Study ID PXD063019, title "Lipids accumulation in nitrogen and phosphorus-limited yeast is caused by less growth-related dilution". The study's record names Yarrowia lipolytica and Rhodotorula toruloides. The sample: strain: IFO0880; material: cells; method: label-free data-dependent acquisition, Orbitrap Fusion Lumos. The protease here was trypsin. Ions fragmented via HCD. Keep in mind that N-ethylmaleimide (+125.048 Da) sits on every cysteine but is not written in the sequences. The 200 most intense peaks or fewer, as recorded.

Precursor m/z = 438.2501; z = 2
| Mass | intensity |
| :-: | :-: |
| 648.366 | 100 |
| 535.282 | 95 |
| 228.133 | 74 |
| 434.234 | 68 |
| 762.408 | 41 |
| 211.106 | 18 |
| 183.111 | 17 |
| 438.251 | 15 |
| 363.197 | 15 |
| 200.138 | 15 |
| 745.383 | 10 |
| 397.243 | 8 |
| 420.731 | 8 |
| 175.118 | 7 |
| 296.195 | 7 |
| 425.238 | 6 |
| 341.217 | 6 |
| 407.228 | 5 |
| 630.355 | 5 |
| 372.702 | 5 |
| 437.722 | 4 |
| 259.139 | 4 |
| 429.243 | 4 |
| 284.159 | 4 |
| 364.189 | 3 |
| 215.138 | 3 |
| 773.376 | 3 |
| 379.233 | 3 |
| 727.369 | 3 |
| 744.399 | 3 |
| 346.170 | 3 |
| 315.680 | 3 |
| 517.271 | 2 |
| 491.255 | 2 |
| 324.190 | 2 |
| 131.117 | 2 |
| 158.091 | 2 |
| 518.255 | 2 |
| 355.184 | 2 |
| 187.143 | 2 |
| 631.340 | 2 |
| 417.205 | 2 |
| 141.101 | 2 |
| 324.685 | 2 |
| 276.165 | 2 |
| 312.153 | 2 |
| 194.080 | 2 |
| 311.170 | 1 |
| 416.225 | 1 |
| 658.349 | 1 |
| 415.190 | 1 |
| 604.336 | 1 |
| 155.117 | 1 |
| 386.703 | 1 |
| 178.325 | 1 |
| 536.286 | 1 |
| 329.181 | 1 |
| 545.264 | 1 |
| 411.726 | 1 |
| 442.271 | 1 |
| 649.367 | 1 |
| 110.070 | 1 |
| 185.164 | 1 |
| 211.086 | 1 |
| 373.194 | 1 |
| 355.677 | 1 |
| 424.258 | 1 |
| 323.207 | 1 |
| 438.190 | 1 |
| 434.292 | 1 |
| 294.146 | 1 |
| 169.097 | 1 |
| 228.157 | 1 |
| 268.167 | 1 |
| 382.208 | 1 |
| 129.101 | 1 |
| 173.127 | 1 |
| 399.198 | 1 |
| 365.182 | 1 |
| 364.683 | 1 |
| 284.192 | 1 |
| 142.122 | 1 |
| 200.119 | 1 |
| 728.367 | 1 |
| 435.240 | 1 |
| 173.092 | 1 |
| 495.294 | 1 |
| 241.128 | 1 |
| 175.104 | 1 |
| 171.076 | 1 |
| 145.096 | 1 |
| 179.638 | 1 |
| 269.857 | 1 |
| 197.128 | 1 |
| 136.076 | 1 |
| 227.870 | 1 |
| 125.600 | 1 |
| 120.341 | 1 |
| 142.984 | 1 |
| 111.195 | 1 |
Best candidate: LNLTASTR (prob. 0.99)
Chemical formula: C36H66N12O13
Calculated mass: 874.4872 Da
Mass error: -1.8 ppm
Backbone bonds with an ion: 7 of 7
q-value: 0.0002
Observed mass: 874.486 Da
Explained peaks:
  145.10 internal TA-CO
  158.09 y1-NH3
  173.09 internal TA
  175.12 y1
  187.14 internal LT-CO
  197.13 internal LT-H2O
  200.14 a2
  211.11 b2-NH3
  215.14 internal LT
  228.13 b2
  259.14 y2-NH3
  276.17 y2
  311.17 internal NLT-H2O
  315.68 y6-H2O 2+
  323.21 b3-H2O
  324.19 b3-NH3
  324.69 y6 2+
  329.18 internal NLT
  341.22 b3
  346.17 y3-NH3
  363.20 y3
  372.70 y7-H2O 2+
  373.19 y7-NH3 2+
  416.23 y4-H2O
  417.21 y4-NH3
  424.26 b4-H2O
  425.24 b4-NH3
  429.24 prec-H2O 2+
  434.23 y4
  435.24 y4 13C
  438.25 prec 2+
  495.29 b5-H2O
  517.27 y5-H2O
  518.26 y5-NH3
  535.28 y5
  536.29 y5 13C
  630.36 y6-H2O
  631.34 y6-NH3
  648.37 y6
  649.37 y6 13C
  744.40 y7-H2O
  745.38 y7-NH3
  762.41 y7